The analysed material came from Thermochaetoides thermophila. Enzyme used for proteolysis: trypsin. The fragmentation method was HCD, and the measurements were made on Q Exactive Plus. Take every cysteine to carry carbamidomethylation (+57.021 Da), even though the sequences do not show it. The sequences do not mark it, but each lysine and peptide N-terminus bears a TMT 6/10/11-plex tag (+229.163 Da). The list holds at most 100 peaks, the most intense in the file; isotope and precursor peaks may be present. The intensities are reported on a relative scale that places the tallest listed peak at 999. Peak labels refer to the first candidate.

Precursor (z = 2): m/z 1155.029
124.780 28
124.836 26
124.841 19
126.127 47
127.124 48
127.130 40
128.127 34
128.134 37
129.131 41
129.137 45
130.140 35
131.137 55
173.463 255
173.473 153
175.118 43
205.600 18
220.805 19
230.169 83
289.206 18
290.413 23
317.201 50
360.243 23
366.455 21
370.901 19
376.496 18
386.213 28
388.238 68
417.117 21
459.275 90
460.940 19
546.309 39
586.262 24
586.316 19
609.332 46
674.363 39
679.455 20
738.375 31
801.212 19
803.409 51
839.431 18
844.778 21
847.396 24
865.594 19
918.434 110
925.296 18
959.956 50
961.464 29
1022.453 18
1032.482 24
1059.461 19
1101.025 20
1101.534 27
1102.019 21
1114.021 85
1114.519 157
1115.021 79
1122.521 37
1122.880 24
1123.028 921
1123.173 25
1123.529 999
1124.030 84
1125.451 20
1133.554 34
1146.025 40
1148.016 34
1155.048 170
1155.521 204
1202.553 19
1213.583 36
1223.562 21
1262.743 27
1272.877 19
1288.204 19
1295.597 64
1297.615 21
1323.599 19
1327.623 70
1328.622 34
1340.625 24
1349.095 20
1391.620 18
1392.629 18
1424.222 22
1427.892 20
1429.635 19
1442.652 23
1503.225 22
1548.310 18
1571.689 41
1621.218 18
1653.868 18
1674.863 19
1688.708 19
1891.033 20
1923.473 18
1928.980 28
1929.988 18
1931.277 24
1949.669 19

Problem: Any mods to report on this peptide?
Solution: Yes. The peptide carries the following: oxidation on M12.

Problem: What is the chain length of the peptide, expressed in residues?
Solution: 19 amino acid residues.

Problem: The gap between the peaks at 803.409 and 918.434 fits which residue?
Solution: The spacing of 115.025 matches aspartate (D), whose residue mass is 115.027.

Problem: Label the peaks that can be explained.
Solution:
y1 +R 175.118
y5 609.332
y6 +E 738.375
y7 +T 839.431
y12 1391.620
b1 +S 317.201
b2 +A 388.238
b3 +A 459.275
b4 +S 546.309
b5 +Q 674.363
b6 +E 803.409
b7 +D 918.434
b8 +N 1032.482
b11 +SGF 1323.599
b13 +M(+15.99)T 1571.689
y11-CH4SO 1213.583
y12-CH4SO 1327.623
y13-CH4SO 1442.652
a1 289.206
a2 360.243
a11 1295.597
precursor-CH4SO²⁺ 1123.028
precursor-H2O²⁺ 1146.025
cleaved tag 230.169
reporter ion 126.127
reporter ion 127.124
reporter ion 127.130
reporter ion 128.127
reporter ion 128.134
reporter ion 129.131
reporter ion 129.137
reporter ion 130.140
reporter ion 131.137
precursor-CH4SO²⁺ iso1 1123.529
precursor-CH4SO²⁺ iso2 1124.030
y12-CH4SO iso1 1328.622
y12 iso1 1392.629

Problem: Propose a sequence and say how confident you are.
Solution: SAASQEDNSGFM(+15.99)TEYVATR
Estimated probability: 99%

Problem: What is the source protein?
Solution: Mitogen-activated protein kinase (CTHT_0048470, G0SB08, Chaetomium thermophilum), residues 169 to 187.

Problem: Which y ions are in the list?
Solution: y1, y5, y6, y7 and y12.

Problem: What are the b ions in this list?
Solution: b1, b2, b3, b4, b5, b6, b7, b8, b11 and b13.

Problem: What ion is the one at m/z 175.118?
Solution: The peak at m/z 175.118 comes from y1, that is, the last residue (R), charge 1+.